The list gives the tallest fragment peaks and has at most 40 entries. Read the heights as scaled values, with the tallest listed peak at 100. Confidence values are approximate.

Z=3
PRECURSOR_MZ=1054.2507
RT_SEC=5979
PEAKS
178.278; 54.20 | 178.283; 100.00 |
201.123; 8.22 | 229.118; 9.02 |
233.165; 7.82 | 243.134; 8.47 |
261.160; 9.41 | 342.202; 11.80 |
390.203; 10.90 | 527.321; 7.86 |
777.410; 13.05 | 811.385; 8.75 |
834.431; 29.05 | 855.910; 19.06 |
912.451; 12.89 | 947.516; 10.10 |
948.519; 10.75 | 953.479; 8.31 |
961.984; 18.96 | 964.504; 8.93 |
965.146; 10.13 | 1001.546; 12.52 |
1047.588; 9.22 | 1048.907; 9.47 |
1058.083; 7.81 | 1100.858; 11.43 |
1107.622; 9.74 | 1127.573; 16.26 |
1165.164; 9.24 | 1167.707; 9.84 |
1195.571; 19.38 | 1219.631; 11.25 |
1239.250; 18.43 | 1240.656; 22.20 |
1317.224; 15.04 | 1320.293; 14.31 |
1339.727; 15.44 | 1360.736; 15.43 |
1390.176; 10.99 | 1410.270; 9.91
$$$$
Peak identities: {"777.410": "y7", "834.431": "y8 +G", "947.516": "y9 +I", "1317.224": "y24(2+)", "1360.736": "y25(2+) +S", "1410.270": "y26(2+) +V", "229.118": "b2 +EV", "342.202": "b3 +I", "1001.546": "b18(2+)", "1058.083": "b19(2+) +I", "1107.622": "b20(2+) +V", "201.123": "a2", "948.519": "y9 isotope"}
Rank 1: EVIVSPLATEVIHQEDKLIVIGSVTDISR
Confidence: probable
Close rivals: n/a
Molecular formula: C140H238N36O46 | Theoretical neutral mass: 3159.7391 Da | Error: -2.8 ppm | Matched intensity: 26% | Cleavages seen: 9 of 28 | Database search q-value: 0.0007 | Source protein: Ktr system potassium transporter KtrC (ktrC, A0A0D1KUG4) | Taxon: Bacillus subtilis | Neutral mass: 3159.730 Da | Order taken from the database: E1-V2, P6-L18, S23-R29

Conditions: Sample source (organism): Bacillus subtilis subsp. subtilis str. 168. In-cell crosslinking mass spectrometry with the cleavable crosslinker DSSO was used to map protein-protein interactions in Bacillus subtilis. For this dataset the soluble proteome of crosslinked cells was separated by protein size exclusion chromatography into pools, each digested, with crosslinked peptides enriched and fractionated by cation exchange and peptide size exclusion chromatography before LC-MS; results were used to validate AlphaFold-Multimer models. The digest was prepared with trypsin. Instrument used: Orbitrap Fusion Lumos.